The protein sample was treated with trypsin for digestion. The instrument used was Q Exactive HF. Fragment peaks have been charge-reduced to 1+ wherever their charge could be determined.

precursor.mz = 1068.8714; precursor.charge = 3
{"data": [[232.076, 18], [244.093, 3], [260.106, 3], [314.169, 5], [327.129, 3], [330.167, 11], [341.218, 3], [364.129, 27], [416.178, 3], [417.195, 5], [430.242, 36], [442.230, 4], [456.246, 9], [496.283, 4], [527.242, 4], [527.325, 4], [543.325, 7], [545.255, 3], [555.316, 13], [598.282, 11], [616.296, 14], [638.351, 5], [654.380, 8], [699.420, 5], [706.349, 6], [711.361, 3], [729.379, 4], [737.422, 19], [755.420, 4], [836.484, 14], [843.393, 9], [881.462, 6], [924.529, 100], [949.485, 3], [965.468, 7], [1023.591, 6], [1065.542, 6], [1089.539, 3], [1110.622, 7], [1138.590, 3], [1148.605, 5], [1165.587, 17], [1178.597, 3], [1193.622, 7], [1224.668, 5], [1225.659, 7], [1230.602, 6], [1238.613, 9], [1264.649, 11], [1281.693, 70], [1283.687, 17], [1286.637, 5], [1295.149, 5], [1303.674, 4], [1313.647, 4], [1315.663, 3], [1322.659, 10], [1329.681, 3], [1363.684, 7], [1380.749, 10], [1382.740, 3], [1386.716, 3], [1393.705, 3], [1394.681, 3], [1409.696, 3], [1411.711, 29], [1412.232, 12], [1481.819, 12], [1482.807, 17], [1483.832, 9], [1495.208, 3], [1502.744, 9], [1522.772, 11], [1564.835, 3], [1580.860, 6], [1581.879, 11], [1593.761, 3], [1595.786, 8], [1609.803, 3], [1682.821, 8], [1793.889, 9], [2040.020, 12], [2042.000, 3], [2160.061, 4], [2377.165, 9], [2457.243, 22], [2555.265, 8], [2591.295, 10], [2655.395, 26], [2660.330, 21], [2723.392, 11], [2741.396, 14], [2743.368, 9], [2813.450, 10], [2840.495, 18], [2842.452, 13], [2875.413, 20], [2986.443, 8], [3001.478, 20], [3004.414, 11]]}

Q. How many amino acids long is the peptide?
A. The peptide has 30 residues.

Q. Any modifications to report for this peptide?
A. Yes, it bears carbamidomethylation on C28.

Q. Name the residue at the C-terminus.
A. N, that is, asparagine.

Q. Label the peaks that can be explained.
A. y3 at 364.129 | y13 at 1411.711 | y13²⁺ at 706.349 | y15 at 1595.786 | y16 at 1682.821 | y19 at 2040.020 | y22 at 2377.165 | y23²⁺ at 1238.613 | y24²⁺ at 1295.149 | y25 at 2660.330 | y26²⁺ at 1394.681 | y27 at 2875.413 | y28²⁺ at 1502.744 | b3 at 330.167 | b4 at 417.195 | b5 at 545.255 | b6 at 616.296 | b7 at 729.379 | b11 at 1165.587 | b13 at 1409.696 | b14 at 1522.772 | b15 at 1609.803 | b17 at 1793.889 | b23 at 2457.243 | b25 at 2655.395 | b28 at 3001.478 | y13-H2O at 1393.705 | y20-NH3 at 2160.061 | y24-NH3²⁺ at 1286.637 | y28-H2O at 2986.443 | b5-H2O at 527.242 | b6-H2O at 598.282 | b7-H2O at 711.361 | b9-H2O at 881.462 | b27-H2O²⁺ at 1412.232 | int DVV at 314.169 | int ESQA at 416.178

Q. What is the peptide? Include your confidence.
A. SIESQAIVAEHPFISPSPPTRPDVVSVC(+57.02)AN (99%)

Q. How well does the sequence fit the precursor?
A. The deviation from the calculated m/z of 1068.8713 is +0.1 ppm.

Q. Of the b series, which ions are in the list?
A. b3, b4, b5, b6, b7, b11, b13, b14, b15, b17, b23, b25 and b28.

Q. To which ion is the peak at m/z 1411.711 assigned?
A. The peak at m/z 1411.711 belongs to y13, i.e. the last 13 residues (PPTRPDVVSVCAN), charge 1+.